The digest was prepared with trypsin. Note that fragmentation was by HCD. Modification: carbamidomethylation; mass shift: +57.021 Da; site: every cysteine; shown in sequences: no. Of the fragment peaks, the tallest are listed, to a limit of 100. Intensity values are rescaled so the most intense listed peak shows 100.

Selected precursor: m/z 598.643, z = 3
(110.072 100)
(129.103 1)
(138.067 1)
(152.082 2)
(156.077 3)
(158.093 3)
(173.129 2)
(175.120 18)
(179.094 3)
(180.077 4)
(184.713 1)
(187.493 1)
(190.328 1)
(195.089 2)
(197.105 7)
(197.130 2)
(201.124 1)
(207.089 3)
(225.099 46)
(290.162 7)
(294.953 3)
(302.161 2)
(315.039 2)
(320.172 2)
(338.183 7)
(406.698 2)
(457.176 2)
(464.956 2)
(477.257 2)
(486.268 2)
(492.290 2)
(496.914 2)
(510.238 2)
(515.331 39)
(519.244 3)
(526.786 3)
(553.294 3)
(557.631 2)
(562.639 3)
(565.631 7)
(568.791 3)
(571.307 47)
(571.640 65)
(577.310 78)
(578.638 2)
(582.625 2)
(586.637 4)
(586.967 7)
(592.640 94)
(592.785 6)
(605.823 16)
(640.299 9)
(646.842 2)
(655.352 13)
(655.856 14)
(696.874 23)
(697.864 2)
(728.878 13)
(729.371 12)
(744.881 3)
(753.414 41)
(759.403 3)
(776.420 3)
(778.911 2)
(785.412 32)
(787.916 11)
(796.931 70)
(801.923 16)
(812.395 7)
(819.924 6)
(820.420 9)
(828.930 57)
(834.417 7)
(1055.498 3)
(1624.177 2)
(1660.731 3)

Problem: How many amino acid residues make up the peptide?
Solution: It has 16 residues.

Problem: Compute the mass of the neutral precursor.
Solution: 1792.907 Da, the result of (m/z minus 1.00728) times 3.

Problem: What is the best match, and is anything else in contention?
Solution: HSLM(ox)VGTHREDGVALR [confident, 99%]

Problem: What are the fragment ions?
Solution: 110.072 Imm-H, 158.093 y1-NH3, 173.129 internal-SL-CO, 175.120 y1, 197.105 a2, 201.124 internal-SL, 207.089 b2-H2O, 225.099 b2, 320.172 b3-H2O, 338.183 b3, 515.331 y5, 526.786 y9²⁺, 568.791 y10-NH3²⁺, 577.310 y10²⁺, 592.640 parent-H2O³⁺, 605.823 y11²⁺, 640.299 b11²⁺, 646.842 y12-NH3²⁺, 655.352 y12²⁺, 655.856 y12²⁺ M+1, 696.874 y13-CH4SO²⁺, 728.878 y13²⁺, 753.414 y14-CH4SO²⁺, 759.403 y7, 785.412 y14²⁺, 796.931 y15-CH4SO²⁺, 819.924 y15-H2O²⁺, 820.420 y15-NH3²⁺, 828.930 y15²⁺

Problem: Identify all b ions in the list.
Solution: b2, b3 and b11.

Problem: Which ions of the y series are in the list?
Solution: y1, y5, y7, y9, y10, y11, y12, y13, y14 and y15.